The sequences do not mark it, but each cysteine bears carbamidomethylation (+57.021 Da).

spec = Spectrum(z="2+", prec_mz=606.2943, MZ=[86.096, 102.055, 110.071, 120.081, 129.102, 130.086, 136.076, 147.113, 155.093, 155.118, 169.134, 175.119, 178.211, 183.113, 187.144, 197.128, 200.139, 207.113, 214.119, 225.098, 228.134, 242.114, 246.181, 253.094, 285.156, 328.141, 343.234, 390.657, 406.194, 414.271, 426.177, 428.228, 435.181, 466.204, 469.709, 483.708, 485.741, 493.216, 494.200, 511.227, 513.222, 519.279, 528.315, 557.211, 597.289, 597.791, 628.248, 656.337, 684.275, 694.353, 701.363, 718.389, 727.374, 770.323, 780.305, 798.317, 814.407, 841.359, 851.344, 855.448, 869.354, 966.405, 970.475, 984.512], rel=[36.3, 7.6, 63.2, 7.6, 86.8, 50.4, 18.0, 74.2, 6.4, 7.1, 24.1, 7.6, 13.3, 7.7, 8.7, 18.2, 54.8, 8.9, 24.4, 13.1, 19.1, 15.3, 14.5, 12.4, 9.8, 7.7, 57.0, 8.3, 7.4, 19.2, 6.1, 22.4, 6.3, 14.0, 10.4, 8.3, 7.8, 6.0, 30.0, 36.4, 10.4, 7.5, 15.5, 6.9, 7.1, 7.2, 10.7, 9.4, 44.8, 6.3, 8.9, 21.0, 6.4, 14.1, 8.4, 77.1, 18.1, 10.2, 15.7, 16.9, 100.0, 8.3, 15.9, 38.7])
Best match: unassigned
Neutral mass: 1210.574 Da

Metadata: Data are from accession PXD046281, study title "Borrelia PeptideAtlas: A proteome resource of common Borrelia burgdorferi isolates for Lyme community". Species sampled: Borreliella burgdorferi. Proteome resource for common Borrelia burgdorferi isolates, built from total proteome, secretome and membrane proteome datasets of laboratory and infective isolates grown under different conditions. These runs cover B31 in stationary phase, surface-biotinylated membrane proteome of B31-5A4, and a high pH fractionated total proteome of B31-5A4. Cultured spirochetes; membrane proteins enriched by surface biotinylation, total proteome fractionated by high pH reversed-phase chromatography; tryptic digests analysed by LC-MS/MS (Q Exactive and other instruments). The sample: run type: fraction series; strain: B31-5A4; extract: total proteome, high pH reversed-phase fractionation; fraction: fraction 1.